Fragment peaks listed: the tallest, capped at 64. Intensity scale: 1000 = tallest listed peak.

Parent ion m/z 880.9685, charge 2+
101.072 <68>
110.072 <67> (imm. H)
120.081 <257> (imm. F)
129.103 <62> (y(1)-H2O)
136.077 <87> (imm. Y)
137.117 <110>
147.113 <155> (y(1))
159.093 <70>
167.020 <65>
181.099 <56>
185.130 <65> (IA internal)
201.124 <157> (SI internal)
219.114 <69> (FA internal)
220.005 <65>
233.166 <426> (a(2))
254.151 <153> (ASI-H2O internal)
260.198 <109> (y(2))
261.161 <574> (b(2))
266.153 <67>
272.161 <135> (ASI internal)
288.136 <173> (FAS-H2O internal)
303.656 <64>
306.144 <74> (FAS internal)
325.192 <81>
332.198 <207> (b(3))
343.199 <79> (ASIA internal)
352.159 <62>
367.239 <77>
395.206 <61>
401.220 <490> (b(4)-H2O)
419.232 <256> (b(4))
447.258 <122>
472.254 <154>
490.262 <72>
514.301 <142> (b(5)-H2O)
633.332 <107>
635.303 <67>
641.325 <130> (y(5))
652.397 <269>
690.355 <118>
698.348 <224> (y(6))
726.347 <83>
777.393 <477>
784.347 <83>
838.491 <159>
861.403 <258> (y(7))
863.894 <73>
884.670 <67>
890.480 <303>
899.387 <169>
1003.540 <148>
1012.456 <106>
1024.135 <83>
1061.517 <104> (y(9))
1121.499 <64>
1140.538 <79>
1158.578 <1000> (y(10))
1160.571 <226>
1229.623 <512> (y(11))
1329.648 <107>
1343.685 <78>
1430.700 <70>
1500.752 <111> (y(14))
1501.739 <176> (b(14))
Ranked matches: {"IFASIAPSIYGHEDIK": 0.99}
Modifications: none
Error: +4.5 ppm
Share of listed intensity explained: 60%
Bond coverage: 11 of 15
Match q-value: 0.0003
Protein match: DNA replication licensing factor MCM2 (MCM2, P49736)
Residues: 477-492
Organism: Homo sapiens
Order not fixed by the main ion series: I1-F2, S8-I9, H12-D14

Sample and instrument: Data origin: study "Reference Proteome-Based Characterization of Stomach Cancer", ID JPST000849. Species sampled: Homo sapiens. The sample: strain: SNU-16; material: cells; health: stomach cancer; fraction: fraction 6. Proteins were subjected to digestion with trypsin. Which instrument and fragmentation? Q Exactive and HCD.